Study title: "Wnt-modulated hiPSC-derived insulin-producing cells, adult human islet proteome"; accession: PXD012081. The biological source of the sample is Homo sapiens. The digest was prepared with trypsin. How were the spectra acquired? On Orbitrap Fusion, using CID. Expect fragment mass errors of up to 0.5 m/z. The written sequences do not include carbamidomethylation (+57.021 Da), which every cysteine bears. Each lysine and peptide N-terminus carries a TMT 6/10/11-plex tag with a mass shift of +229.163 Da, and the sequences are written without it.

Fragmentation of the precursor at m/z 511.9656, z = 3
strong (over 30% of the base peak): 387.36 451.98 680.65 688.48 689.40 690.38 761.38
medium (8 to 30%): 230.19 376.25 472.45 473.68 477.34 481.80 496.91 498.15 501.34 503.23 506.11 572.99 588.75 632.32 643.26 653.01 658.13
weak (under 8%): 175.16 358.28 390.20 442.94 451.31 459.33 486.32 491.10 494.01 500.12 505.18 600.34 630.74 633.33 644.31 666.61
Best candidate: CLEELQKR
Match probability: 99%
Modified residues: only the fixed ones
Calculated monoisotopic mass: 1532.8750 Da
Intensity explained: 43%
Cleavages seen: 5 of 7
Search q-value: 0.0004
From protein: Proteasome subunit beta type-2 (PSMB2, P49721)
Location: 163-170
Protein's organism: Homo sapiens
Neutral mass: 1532.875 Da
Order taken from the database: L5-K7
Identified fragments: [(175.16, "y_1"), (387.36, "y_4 2+"), (451.98, "y_5 2+"), (572.99, "y_7 2+"), (390.20, "b_1"), (503.23, "b_2"), (632.32, "b_3"), (761.38, "b_4"), (680.65, "b_7 2+"), (442.94, "y_5-H2O 2+"), (506.11, "parent-H2O 3+"), (633.33, "b_3 iso1")]